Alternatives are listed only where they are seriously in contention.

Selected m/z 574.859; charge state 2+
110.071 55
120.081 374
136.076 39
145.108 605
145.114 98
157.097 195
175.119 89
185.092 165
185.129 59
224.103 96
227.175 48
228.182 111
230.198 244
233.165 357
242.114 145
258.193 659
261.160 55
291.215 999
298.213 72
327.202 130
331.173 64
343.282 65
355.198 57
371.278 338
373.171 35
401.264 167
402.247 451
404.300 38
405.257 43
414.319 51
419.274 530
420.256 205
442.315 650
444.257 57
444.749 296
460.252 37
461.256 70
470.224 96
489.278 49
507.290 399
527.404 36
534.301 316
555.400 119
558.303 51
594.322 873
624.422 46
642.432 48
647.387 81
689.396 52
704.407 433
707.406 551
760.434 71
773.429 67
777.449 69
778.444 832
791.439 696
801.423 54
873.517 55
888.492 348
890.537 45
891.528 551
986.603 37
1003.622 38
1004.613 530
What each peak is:
  291.215 y1+
  420.256 y2+
  507.290 y3+
  594.322 y4+
  707.406 y5+
  778.444 y6+
  891.528 y7+
  258.193 b1+
  371.278 b2+
  442.315 b3+
  555.400 b4+
  642.432 b5+
  402.247 y2-H2O+
  489.278 y3-H2O+
  689.396 y5-H2O+
  760.434 y6-H2O+
  873.517 y7-H2O+
  624.422 b5-H2O+
  230.198 a1+
  343.282 a2+
  414.319 a3+
  527.404 a4+
  185.129 internal-IA
  298.213 internal-IAL
  145.108 intact tag
Matches: {"(+144.10)-LIALSSEK(+144.10)": 0.98}
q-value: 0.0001

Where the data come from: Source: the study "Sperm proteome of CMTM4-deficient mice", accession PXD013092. Biological source: Mus musculus. The sample: material: sperm; itraq mix: Cmtm4 knockout and wild type. Peptides were produced with trypsin as the protease. Spectrometer: Q Exactive.